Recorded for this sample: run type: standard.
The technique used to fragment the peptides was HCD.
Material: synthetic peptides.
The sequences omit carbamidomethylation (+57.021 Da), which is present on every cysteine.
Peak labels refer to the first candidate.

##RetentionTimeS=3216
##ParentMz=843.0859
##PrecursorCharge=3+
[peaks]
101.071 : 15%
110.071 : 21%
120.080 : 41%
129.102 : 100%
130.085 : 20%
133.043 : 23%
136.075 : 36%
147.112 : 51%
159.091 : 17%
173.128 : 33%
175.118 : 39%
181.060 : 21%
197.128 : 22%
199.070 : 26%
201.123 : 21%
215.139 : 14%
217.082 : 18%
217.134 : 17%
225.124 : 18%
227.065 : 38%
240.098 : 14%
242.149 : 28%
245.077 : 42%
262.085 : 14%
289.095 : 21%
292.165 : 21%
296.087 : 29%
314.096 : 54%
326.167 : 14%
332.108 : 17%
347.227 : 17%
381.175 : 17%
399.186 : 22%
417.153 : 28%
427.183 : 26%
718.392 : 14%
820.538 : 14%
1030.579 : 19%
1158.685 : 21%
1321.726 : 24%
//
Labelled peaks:
- 129.102: y1-H2O
- 314.096: b3-H2O
- 147.112: y1
- 245.077: b2
- 227.065: b2-H2O
- 136.075: immonium Y
- 417.153: int. CQQ
- 427.183: b4-H2O
- 1321.726: y11
- 133.043: immonium C(cam)
- 1158.685: y10
- 130.085: y1-NH3
- 1030.579: y9
- 217.082: a2
- 332.108: b3
- 347.227: y3
- 101.071: immonium Q
- 718.392: y6
Possible sequences:
1. EDSLMTCQQIYKALQEELTVK, 90%
Error: +0.5 ppm; Share of listed intensity explained: 54%; Bonds covered: 8 of 20